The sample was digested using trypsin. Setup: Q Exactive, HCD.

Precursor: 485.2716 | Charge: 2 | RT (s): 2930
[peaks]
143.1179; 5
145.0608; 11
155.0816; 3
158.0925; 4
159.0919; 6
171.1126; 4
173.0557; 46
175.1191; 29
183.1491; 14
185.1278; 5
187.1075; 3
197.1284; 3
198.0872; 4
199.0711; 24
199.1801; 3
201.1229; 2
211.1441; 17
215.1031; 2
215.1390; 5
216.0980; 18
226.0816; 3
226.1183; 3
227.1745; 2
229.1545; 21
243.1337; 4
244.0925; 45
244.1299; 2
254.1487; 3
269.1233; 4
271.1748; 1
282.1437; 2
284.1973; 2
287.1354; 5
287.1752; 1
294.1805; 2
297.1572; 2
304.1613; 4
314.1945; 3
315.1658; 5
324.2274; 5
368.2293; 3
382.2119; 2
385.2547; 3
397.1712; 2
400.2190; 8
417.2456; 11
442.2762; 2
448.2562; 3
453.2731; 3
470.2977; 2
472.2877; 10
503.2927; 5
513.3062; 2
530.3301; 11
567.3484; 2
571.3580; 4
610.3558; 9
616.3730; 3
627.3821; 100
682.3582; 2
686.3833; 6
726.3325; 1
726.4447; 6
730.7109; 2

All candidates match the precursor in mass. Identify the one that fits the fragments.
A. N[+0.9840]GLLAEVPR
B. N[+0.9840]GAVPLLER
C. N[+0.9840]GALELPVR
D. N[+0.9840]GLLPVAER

The answer is B, N[+0.9840]GAVPLLER. The counts of b and y ions that match are 2 for A, 9 for B, 4 for C and 3 for D.

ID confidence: 98%
Marked peaks: AV-CO internal (143.12) | a2 (145.06) | y1-NH3 (158.09) | AV internal (171.11) | b2 (173.06) | y1 (175.12) | PL-CO internal (183.15) | VP internal (197.13) | LL-CO internal (199.18) | PL internal (211.14) | LE-CO internal (215.14) | a3 (216.10) | b3-H2O (226.08) | LL internal (227.17) | LE internal (243.13) | b3 (244.09) | y2-NH3 (287.14) | y2 (304.16) | y5(2+) (314.19) | PLL internal (324.23) | y3-NH3 (400.22) | y3 (417.25) | PLLE internal (453.27) | y4-NH3 (513.31) | y4 (530.33) | y5-NH3 (610.36) | y5 (627.38) | y6 (726.44)